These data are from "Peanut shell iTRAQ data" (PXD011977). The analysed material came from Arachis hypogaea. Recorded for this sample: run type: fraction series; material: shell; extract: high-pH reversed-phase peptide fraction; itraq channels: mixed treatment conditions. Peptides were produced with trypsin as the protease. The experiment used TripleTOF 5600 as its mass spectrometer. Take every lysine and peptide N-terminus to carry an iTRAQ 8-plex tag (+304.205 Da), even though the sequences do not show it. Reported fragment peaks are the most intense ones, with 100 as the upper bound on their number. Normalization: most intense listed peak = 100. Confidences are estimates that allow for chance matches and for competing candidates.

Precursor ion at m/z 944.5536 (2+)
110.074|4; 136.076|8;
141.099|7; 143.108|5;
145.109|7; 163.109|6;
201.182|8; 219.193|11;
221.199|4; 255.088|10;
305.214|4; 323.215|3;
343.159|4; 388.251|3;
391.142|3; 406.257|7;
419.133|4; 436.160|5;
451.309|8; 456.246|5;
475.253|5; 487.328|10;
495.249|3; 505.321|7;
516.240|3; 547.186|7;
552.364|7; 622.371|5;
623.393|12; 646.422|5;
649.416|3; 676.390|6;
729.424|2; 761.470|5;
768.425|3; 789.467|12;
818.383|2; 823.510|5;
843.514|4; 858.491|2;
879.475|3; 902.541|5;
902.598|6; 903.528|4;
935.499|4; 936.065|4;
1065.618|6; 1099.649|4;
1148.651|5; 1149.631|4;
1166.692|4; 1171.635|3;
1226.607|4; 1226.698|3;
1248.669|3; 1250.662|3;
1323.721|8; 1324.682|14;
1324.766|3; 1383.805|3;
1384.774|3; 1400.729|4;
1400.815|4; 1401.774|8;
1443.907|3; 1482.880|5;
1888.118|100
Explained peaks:
m/z 136.076: imm Y
m/z 406.257: b1
m/z 451.309: y1
m/z 505.321: b2
m/z 552.364: y2
m/z 623.393: y3
m/z 676.390: b4
m/z 789.467: b5
m/z 823.510: y5
m/z 902.541: b6
m/z 936.065: precursor-NH3^2+
m/z 1065.618: b7
m/z 1099.649: y7
m/z 1148.651: b8-H2O
m/z 1149.631: b8-NH3
m/z 1166.692: b8
m/z 1383.805: y10
m/z 1482.880: y11
m/z 1888.118: precursor
Call: TVGNLLYTVATK
Confidence: 0.99
Other candidates: n/a
Molecular formula: C72[13C]14H146N20[15N]2O24
Intensity explained: 48%
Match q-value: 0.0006
Observed mass: 1887.093 Da